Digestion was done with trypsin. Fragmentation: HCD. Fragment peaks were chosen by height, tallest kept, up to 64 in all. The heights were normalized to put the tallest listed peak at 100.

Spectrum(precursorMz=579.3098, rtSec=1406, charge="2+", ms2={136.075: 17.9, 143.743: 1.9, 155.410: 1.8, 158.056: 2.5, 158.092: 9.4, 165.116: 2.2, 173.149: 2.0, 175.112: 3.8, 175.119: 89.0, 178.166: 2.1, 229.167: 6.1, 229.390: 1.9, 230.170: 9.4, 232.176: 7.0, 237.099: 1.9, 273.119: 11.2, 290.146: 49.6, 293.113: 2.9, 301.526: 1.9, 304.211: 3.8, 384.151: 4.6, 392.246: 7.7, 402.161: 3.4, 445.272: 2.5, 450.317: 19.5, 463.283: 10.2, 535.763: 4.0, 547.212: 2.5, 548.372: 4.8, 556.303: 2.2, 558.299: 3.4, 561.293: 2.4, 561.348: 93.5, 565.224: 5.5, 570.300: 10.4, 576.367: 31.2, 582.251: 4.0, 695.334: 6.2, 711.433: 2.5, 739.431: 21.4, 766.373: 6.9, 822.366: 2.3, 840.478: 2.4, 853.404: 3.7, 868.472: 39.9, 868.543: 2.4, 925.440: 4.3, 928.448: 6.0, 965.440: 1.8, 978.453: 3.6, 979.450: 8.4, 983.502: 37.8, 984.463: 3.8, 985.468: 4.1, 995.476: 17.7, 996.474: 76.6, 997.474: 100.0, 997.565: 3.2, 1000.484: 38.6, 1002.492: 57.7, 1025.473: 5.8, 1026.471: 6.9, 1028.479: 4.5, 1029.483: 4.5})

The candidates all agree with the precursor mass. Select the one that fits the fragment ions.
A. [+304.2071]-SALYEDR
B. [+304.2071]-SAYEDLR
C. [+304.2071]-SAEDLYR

The answer is [+304.2071]-SALYEDR, option A. Matched b and y ions stand at 11 for A, 6 for B and 6 for C.

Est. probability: 99%
Peak annotations: {"y1": 175.119, "y2": 290.146, "y4": 582.251, "y5": 695.334, "y6": 766.373, "b1": 392.246, "b2": 463.283, "b3": 576.367, "b4": 739.431, "b5": 868.472, "b6": 983.502, "y1-NH3": 158.092, "y2-NH3": 273.119, "y3-NH3": 402.161, "y4-NH3": 565.224, "b2-H2O": 445.272, "a3": 548.372, "a4": 711.433, "a5": 840.478, "precursor-H2O++": 570.300, "int. YE": 293.113, "immonium Y": 136.075}